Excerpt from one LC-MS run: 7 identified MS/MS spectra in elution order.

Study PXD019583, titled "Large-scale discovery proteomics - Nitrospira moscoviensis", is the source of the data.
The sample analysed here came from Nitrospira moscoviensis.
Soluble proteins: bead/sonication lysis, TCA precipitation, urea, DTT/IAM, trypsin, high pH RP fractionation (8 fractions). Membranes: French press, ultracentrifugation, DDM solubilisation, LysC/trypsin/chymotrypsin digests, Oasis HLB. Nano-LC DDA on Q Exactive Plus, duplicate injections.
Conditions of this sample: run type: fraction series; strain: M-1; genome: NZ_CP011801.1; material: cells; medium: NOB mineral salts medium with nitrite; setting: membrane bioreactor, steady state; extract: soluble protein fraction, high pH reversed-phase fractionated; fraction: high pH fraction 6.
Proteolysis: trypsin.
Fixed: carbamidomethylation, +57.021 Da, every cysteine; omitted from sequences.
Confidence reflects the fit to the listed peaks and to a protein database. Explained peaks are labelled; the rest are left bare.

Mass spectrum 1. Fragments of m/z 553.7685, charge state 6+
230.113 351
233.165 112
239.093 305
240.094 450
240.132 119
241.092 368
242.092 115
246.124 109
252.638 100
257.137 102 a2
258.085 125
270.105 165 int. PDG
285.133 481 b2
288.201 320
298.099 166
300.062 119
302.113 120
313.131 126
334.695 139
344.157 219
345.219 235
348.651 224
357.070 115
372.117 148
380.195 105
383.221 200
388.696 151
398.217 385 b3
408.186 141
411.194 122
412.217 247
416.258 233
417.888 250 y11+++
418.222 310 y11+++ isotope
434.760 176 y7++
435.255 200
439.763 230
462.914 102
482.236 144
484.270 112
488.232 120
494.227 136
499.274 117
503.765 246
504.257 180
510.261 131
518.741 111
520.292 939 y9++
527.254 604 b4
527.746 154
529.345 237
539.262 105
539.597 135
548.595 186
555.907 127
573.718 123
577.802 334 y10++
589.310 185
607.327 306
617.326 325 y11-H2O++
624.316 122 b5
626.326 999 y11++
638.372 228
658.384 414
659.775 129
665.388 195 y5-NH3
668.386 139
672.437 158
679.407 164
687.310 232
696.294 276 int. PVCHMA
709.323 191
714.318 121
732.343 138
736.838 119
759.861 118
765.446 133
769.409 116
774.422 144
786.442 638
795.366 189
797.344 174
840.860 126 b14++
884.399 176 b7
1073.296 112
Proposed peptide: FHLEPMETPVCHMAVVADPDGNSVTIHRR with an M+2 precursor 90%
Modifications: only the fixed ones
Order not shown by the fragments: F1-H2, M6-E7, T8-A14, V15-D18, G21-N22, S23-R29

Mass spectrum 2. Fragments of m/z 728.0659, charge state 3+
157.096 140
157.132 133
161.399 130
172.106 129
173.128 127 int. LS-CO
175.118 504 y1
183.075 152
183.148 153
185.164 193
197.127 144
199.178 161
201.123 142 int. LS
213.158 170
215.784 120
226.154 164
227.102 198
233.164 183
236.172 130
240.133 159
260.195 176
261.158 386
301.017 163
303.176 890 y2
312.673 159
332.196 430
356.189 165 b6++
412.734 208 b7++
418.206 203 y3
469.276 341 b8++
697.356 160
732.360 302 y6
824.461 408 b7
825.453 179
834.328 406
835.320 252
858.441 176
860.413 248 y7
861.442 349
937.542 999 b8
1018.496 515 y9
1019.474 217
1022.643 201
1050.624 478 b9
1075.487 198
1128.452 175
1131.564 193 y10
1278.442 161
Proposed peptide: ERVQTPILILSAQSQVDQR with an M+1 precursor 99%
Modifications: none
Order not shown by the fragments: E1-P6, S11-A12, S14-V16

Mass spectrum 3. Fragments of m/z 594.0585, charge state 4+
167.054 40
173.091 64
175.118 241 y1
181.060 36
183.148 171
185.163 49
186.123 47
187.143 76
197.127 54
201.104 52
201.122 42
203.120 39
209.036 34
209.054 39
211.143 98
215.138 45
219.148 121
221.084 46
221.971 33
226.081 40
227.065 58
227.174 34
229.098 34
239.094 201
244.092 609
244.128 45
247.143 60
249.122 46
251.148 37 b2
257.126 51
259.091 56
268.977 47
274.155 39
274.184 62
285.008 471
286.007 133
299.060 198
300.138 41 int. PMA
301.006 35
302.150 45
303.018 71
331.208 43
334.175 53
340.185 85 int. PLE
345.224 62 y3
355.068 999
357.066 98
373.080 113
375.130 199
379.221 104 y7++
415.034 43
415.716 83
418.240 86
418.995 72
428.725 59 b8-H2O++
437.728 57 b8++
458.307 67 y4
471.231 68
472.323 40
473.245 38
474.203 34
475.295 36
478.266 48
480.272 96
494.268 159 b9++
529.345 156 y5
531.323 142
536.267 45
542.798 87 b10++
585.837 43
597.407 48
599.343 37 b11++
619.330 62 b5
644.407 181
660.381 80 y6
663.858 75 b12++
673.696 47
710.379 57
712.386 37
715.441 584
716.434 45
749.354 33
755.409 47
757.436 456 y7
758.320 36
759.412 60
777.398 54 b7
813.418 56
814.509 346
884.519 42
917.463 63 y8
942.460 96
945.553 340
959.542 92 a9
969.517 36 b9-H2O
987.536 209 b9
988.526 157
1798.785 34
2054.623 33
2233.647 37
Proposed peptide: IHRPDGTPLPLEECPMAIGLR with an M+1 precursor 99%
Modifications: only the fixed ones
Order not shown by the fragments: I1-H2, R3-D5, G6-T7, G19-L20

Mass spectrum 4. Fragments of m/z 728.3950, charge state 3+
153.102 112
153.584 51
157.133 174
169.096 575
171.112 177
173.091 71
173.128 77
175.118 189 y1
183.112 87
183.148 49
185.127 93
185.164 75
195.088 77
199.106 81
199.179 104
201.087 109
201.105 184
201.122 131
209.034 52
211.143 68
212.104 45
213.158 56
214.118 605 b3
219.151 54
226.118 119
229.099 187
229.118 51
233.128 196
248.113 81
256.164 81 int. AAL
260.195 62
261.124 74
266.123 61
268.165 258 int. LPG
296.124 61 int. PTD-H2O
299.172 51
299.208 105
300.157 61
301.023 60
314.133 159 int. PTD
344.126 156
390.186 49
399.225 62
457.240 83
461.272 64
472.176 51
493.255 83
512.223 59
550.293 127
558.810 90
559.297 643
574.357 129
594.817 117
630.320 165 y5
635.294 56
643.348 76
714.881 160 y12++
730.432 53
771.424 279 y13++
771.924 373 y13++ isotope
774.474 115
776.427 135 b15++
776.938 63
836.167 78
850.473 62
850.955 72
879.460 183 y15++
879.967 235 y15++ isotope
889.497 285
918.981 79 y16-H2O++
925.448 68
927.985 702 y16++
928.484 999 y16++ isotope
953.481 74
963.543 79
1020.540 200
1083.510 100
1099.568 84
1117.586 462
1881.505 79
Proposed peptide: AAALPTDLPGRLEFVPEQTR with an M+2 precursor 90%
Modifications: none
Order not shown by the fragments: T6-D7, P9-V15, P16-T19

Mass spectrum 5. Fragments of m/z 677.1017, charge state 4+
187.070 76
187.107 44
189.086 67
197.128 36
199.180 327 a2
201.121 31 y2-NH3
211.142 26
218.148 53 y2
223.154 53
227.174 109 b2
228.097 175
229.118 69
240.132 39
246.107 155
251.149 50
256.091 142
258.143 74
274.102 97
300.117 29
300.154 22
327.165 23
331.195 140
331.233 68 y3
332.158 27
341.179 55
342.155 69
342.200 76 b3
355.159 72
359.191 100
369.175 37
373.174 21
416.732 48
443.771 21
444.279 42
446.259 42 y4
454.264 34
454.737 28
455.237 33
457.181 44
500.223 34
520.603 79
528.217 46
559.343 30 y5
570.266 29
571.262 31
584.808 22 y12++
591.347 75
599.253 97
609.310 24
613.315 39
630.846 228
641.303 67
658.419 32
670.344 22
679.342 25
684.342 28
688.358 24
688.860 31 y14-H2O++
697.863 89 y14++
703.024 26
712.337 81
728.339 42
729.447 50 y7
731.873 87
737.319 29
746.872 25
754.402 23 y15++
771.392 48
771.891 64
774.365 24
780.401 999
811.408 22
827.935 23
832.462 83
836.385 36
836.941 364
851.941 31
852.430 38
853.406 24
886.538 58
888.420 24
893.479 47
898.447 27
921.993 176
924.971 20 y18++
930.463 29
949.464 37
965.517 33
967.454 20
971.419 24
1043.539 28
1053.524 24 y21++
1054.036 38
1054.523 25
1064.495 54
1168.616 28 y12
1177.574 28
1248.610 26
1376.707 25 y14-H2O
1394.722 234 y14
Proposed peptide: ILDASVAADGFHIPEGTSGHAVIDLAK with an M+1 precursor 99%
Modifications: none
Order not shown by the fragments: A4-V6, A7-D9, G10-H12, P14-E15, G16-H20, A21-V22, A26-K27

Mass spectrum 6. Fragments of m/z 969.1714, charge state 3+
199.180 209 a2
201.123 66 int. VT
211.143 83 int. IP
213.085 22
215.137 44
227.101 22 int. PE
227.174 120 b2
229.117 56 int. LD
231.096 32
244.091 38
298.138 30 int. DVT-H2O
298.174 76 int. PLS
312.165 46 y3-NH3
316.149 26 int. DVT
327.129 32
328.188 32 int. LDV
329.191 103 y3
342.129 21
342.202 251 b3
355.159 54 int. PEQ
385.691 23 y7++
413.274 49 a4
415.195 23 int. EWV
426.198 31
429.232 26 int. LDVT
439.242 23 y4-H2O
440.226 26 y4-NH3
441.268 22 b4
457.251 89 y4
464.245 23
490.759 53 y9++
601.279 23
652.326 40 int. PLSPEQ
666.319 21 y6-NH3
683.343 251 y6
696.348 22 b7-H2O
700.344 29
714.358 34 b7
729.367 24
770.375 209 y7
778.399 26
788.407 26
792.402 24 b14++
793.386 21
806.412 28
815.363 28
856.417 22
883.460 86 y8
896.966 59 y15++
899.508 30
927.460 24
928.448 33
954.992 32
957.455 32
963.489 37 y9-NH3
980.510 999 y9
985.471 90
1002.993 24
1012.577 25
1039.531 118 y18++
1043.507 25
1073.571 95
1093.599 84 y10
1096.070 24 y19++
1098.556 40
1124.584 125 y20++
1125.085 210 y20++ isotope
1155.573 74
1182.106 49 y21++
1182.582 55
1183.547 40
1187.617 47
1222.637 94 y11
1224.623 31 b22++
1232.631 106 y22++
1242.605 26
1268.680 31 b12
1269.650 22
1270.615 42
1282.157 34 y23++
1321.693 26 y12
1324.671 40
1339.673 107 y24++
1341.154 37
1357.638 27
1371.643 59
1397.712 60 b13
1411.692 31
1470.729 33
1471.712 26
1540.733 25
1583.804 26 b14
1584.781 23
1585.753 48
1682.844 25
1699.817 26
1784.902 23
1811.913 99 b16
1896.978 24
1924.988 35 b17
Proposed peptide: ILDVTDGLGLDREWVEIPLSPEQPGR with an M+1 precursor 99%
Modifications: none
Order not shown by the fragments: G9-D11, P21-E22, P24-R26

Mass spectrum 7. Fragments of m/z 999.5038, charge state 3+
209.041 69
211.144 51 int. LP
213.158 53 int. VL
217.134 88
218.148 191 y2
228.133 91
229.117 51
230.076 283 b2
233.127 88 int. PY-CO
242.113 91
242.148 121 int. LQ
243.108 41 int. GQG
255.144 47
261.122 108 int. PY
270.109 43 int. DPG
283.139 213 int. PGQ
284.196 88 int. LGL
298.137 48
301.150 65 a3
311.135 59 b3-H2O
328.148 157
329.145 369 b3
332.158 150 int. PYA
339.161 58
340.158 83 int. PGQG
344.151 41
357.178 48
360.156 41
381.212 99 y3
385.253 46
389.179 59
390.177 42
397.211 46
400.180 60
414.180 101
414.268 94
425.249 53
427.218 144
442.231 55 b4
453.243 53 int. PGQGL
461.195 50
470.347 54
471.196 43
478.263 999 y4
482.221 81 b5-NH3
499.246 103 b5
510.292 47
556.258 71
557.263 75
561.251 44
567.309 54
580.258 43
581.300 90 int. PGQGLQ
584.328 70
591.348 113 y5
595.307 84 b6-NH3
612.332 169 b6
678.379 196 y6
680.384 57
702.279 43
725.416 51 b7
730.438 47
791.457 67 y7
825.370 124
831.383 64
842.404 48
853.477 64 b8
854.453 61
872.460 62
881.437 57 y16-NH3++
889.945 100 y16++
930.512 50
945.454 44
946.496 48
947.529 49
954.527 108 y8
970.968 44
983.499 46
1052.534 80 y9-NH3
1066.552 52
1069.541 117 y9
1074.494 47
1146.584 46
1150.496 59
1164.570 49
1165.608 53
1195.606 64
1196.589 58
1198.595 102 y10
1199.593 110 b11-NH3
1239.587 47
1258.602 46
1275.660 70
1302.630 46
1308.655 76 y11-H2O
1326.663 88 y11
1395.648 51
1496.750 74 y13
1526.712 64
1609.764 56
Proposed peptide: NDVLGLLQFTDPGQGLQEDYLSLPYAK with an M+2 precursor 98%
Modifications: none
Order not shown by the fragments: N1-D2, F9-D11, P12-Q14, G15-L16, A26-K27